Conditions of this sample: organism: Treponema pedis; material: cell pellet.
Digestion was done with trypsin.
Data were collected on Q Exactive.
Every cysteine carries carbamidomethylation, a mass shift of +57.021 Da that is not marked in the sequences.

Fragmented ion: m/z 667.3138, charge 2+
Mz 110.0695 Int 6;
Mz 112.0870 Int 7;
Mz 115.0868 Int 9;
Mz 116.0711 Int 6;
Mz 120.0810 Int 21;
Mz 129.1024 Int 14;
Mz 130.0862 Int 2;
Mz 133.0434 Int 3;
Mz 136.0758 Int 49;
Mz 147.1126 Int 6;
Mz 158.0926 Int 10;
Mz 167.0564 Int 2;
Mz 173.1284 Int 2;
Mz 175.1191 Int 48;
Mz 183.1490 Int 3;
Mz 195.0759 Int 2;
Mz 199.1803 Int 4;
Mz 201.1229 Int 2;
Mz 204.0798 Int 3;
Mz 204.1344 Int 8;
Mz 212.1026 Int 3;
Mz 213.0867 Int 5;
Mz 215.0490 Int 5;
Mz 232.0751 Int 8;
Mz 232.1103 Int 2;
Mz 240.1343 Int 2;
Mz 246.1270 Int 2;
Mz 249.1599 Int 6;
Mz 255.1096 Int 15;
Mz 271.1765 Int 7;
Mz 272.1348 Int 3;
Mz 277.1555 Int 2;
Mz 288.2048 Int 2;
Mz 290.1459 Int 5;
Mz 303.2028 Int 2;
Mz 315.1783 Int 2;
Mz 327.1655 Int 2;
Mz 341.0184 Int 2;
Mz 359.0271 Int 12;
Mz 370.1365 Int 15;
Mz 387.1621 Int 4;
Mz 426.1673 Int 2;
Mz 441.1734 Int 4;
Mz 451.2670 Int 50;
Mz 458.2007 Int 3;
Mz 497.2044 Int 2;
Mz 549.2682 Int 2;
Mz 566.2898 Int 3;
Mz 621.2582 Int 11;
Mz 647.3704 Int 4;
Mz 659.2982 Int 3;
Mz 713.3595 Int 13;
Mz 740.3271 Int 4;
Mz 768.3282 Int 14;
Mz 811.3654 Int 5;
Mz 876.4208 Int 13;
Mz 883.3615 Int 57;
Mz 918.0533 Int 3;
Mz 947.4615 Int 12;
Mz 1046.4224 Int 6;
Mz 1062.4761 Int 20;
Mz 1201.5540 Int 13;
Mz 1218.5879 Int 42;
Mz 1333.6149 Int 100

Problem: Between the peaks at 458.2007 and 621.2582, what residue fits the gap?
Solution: gap=163.0575; residue=tyrosine (Y); residue mass=163.0633

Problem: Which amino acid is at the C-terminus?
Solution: Arginine (R).

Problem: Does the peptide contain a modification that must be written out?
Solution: No, none.

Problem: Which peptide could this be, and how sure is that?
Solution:
* DRDAYFDYLR - secure

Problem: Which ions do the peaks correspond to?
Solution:
  112.0870 imm R-NH3
  120.0810 imm F
  136.0758 imm Y
  158.0926 y1-NH3
  175.1191 y1
  249.1599 int(YL-CO)
  255.1096 b2-NH3
  271.1765 y2-NH3
  272.1348 b2
  277.1555 int(YL)
  288.2048 y2
  370.1365 b3-NH3
  387.1621 b3
  426.1673 int(YFD)
  441.1734 b4-NH3
  451.2670 y3
  458.2007 b4
  497.2044 int(DAYF)
  549.2682 y4-NH3
  566.2898 y4
  621.2582 b5
  713.3595 y5
  768.3282 b6
  876.4208 y6
  883.3615 b7
  947.4615 y7
  1046.4224 b8
  1062.4761 y8
  1201.5540 y9-NH3
  1218.5879 y9
  1333.6149 precursor